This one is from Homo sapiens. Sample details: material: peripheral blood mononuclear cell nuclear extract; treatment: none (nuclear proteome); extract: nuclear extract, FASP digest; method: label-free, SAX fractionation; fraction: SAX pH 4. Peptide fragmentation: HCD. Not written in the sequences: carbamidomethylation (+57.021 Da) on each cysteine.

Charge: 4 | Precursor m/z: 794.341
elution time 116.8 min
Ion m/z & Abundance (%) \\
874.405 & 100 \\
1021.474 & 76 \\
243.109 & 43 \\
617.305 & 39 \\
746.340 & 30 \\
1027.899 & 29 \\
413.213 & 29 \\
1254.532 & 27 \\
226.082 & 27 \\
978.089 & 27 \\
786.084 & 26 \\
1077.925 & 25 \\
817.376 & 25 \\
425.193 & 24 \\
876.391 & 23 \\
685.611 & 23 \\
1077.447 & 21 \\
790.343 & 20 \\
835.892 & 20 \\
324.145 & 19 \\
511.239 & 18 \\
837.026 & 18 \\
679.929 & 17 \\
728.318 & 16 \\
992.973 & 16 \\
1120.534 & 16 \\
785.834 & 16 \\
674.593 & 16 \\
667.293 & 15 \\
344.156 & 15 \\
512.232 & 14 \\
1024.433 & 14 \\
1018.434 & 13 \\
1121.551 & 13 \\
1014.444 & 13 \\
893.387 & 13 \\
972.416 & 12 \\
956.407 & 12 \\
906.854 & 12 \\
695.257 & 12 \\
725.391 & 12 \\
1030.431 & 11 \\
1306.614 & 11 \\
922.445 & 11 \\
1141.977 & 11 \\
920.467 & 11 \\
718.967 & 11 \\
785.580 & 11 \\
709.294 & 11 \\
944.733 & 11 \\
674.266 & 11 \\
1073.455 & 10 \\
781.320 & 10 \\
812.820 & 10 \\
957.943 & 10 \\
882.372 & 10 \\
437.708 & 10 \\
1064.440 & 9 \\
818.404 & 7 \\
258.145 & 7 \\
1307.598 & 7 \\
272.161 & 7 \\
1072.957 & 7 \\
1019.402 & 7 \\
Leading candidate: NQTWHPEHFFCSHCGEVFGAEGFHEK (very high)
Calculated mass: 3173.3297 Da; Bonds covered: 14 of 25; Organism: Homo sapiens; Order taken from the database: N1-Q2, P6-E7, F9-C14, G15-E16, G22-F23, H24-K26
Peak assignments: 413.21 y3, 617.31 y5, 746.34 y6, 817.38 y7, 874.41 y8, 437.71 y8 2+, 1021.47 y9, 511.24 y9 2+, 1120.53 y10, 1306.61 y12, 1072.96 y18 2+, 1254.53 y21 2+, 882.37 y22 3+, 978.09 y24 3+, 243.11 b2, 344.16 b3, 667.29 b5, 893.39 b7, 1030.43 b8, 1027.90 b16 2+, 685.61 b16 3+, 1077.45 b17 2+, 258.15 y2-H2O, 1064.44 y18-NH3 2+, 226.08 b2-NH3, 512.23 b4-H2O, 1019.40 b16-NH3 2+, 1141.98 b18-H2O 2+, 324.15 internal WH, 425.19 internal TWH, 1073.46 y18 2+ 13C